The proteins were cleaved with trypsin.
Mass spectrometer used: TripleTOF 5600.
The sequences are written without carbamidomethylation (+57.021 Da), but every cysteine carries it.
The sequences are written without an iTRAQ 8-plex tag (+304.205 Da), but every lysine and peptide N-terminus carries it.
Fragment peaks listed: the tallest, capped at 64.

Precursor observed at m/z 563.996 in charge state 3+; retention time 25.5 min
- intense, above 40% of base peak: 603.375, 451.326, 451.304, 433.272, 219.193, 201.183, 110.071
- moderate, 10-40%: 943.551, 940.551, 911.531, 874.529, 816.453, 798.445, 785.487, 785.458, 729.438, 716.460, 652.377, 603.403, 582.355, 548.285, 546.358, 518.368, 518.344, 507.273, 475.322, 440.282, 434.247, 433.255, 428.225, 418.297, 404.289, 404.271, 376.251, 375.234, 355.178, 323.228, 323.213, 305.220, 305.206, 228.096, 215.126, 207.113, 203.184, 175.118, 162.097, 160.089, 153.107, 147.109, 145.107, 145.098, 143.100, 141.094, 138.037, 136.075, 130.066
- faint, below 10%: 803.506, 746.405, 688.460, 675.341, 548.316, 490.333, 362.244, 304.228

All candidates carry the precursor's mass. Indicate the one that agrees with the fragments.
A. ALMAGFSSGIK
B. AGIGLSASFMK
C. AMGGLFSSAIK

Option B.

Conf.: firm
Annotation:
| m/z | ion |
|---|---|
| 451.33 | y1 |
| 582.36 | y2 |
| 729.44 | y3 |
| 816.45 | y4 |
| 376.25 | b1 |
| 433.27 | b2 |
| 546.36 | b3 |
| 603.38 | b4 |
| 716.46 | b5 |
| 803.51 | b6 |
| 874.53 | b7 |
| 798.45 | y4-H2O |
| 785.49 | b6-H2O |
| 943.55 | b8-H2O |
| 518.37 | a3 |